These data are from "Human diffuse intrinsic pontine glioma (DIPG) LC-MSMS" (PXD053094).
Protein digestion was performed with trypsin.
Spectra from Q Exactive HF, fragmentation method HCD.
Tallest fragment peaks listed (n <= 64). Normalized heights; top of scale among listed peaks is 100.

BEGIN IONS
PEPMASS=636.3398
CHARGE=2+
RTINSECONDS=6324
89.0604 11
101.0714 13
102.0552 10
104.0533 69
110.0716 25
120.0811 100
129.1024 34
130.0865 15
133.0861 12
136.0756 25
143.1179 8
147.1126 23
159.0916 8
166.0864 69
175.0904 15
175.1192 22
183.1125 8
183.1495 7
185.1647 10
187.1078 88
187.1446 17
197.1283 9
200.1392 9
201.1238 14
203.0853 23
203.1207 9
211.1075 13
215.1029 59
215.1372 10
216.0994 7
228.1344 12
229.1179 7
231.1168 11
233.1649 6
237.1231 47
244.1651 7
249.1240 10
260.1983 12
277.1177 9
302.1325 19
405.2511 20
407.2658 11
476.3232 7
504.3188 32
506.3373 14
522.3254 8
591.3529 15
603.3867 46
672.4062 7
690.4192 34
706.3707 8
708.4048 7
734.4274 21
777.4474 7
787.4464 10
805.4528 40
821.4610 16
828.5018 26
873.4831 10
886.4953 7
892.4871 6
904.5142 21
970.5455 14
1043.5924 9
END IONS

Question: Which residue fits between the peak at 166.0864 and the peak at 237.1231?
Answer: The spacing comes out at 71.0367. That corresponds to alanine (A), residue mass 71.0371.

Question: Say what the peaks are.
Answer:
| m/z | ion |
|---|---|
| 166.0864 | y1 |
| 237.1231 | y2 |
| 873.4831 | y8 |
| 970.5455 | y9 |
| 215.1029 | b2 |
| 302.1325 | b3 |
| 706.3707 | b7 |
| 805.4528 | b8 |
| 904.5142 | b9 |
| 787.4464 | b8-H2O |
| 886.4953 | b9-H2O |
| 187.1078 | a2 |
| 777.4474 | a8 |
| 175.0904 | internal-MA-CO |
| 203.0853 | internal-MA |
| 203.1207 | internal-VM-CO |
| 231.1168 | internal-VM |
| 405.2511 | internal-PPPL |
| 407.2658 | internal-PPLV |
| 504.3188 | internal-PPPLV |
| 506.3373 | internal-PPLVV |
| 603.3867 | internal-PPPLVV |
| 104.0533 | imm. M |
| 120.0811 | imm. F |

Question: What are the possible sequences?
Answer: DVSPPPLVVMAF (99%)

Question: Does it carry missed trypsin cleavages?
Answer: Missed cleavages: none.

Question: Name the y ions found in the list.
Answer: y1, y2, y8 and y9.